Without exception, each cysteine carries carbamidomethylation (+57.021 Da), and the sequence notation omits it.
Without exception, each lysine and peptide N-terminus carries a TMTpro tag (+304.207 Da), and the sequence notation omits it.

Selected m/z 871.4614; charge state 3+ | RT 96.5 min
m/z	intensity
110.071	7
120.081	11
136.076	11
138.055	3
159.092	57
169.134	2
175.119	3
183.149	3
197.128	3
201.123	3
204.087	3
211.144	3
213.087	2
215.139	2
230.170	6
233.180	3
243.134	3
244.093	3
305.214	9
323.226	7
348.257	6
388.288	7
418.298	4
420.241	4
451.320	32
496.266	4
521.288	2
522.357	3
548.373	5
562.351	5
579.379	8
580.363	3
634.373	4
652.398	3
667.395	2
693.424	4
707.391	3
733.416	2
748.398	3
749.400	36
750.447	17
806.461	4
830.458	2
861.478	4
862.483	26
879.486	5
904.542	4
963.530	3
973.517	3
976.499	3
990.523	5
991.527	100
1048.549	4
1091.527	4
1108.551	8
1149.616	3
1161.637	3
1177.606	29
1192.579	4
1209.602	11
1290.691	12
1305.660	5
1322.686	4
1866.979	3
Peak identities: 451.320 [y1], 579.379 [y2], 693.424 [y3], 750.447 [y4], 879.486 [y5], 1108.551 [y7], 1209.602 [y8], 1322.686 [y9], 420.241 [b1], 521.288 [b2], 634.373 [b3], 749.400 [b4], 862.483 [b5], 991.527 [b6], 1177.606 [b7], 1290.691 [b8], 562.351 [y2-NH3], 733.416 [y4-NH3], 861.478 [y5-H2O], 976.499 [y6-NH3], 1091.527 [y7-NH3], 1192.579 [y8-NH3], 1305.660 [y9-NH3], 973.517 [b6-H2O], 963.530 [a6], 1149.616 [a7], 197.128 [internal TL-H2O], 215.139 [internal TL], 243.134 [internal IE], 244.093 [internal NE], 159.092 [Imm-W], 305.214 [whole tag]
Leading candidate: DTLDIEWLLTDNEGNQK
Match probability: 99%
Calculated mass: 2611.3627 Da
Precursor mass error: -0.1 ppm
Intensity explained: 76%
Bond coverage: 15 of 16
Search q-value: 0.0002
Organism: Rattus norvegicus
Order taken from the database: D11-N12

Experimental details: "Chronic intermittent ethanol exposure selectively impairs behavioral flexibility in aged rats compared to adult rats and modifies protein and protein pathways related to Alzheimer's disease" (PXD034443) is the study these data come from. Derived from Rattus norvegicus. Sample details: material: hippocampus; time: young adult (8 weeks old at start); tmt mix: ethanol gavage and water gavage rats; fraction: 21. Proteolysis was carried out with trypsin. These spectra were measured on Q Exactive HF.